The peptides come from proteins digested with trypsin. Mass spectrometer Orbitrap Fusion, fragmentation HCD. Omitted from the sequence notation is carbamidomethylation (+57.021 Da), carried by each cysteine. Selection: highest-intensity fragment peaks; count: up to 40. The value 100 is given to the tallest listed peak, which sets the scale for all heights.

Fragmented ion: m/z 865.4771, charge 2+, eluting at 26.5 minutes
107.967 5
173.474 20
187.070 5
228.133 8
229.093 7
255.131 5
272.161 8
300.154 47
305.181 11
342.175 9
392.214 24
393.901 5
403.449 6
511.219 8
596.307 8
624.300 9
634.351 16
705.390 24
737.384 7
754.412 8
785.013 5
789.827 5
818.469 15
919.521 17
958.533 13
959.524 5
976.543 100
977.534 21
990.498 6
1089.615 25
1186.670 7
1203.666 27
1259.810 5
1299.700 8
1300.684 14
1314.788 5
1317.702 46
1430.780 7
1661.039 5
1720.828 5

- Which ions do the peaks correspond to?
  305.181 = y3 +GTK | 392.214 = y4 +S | 634.351 = y5 +K[GG] | 705.390 = y6 +A | 818.469 = y7 +I | 919.521 = y8 +T | 976.543 = y9 +G | 1089.615 = y10 +L | 1203.666 = y11 +N | 1317.702 = y12 +N | 1430.780 = y13 +I | 187.070 = b2 +AD | 300.154 = b3 +L | 754.412 = b7 | 958.533 = y9-H2O | 959.524 = y9-NH3 | 1299.700 = y12-H2O | 1300.684 = y12-NH3 | 624.300 = b6-NH3 | 737.384 = b7-NH3 | 272.161 = a3 | 228.133 = IN internal | 229.093 = NN internal | 342.175 = INN internal

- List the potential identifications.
  ADLINNLGTIAK[GG]SGTK - 99%